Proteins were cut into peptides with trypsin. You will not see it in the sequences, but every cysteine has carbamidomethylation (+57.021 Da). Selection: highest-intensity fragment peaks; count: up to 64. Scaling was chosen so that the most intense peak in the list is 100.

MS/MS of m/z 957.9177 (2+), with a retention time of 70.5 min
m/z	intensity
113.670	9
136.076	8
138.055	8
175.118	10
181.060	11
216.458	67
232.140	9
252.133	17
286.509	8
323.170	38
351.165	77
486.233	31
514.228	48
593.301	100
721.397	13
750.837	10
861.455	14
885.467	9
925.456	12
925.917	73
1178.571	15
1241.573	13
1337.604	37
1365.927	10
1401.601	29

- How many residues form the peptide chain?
  Residues: 17.

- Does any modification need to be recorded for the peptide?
  Yes (cyclisation to pyroglutamate on the N-terminus and oxidation on M11).

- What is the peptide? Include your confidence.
  (pyro)-QPAAYCGCVGM(ox)KPTYGR
Probability: 0.99

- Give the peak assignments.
  136.076 imm(Y), 175.118 y1, 232.140 y2, 252.133 a3, 323.170 a4, 351.165 b4, 486.233 a5, 514.228 b5, 593.301 y5, 721.397 y6, 861.455 y8-CH4SO, 925.456 y8, 925.917 parent-CH4SO++, 1241.573 y11, 1337.604 y12-CH4SO, 1401.601 y12

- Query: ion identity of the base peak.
  m/z: 593.301 | Ion: y5 | Description: the last 5 residues (PTYGR), charge 1+

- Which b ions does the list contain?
  b4 and b5.

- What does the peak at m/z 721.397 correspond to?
  m/z 721.397 is assigned as y6, that is, the last 6 residues (KPTYGR), charge 1+.